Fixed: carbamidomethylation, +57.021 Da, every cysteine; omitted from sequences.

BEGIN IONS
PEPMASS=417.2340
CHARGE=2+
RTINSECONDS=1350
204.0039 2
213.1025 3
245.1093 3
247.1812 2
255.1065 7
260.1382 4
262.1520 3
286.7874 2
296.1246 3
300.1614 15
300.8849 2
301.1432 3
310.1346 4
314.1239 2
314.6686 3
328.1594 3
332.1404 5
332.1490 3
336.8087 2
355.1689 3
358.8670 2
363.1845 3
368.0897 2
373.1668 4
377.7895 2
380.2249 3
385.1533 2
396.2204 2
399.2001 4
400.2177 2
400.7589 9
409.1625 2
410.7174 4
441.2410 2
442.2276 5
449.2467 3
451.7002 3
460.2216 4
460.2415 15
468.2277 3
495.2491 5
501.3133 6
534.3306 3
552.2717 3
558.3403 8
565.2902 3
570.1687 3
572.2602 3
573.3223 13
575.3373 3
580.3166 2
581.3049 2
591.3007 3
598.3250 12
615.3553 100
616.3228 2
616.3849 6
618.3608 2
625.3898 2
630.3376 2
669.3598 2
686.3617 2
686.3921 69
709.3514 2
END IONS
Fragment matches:
* 501.3133 = y_4
* 558.3403 = y_5
* 615.3553 = y_6
* 686.3921 = y_7
* 598.3250 = y_6-NH3
* 669.3598 = y_7-NH3
* 328.1594 = GGNV internal
Peptide: FAGGNVIR (0.98)
Chemical formula: C37H60N12O10
Monoisotopic mass: 832.4555 Da
Precursor mass error: -2.5 ppm
Cleavages seen: 4 of 7
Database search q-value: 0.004
Protein: Beta-barrel porin type 2 (CCNA_00162, A0A0H3C3X1)
Species: Caulobacter vibrioides

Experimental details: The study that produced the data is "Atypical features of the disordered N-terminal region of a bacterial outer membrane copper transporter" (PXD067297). The sample was obtained from Caulobacter vibrioides NA1000. Digestion of the proteins employed trypsin. Tandem mass spectra were obtained on timsTOF Pro.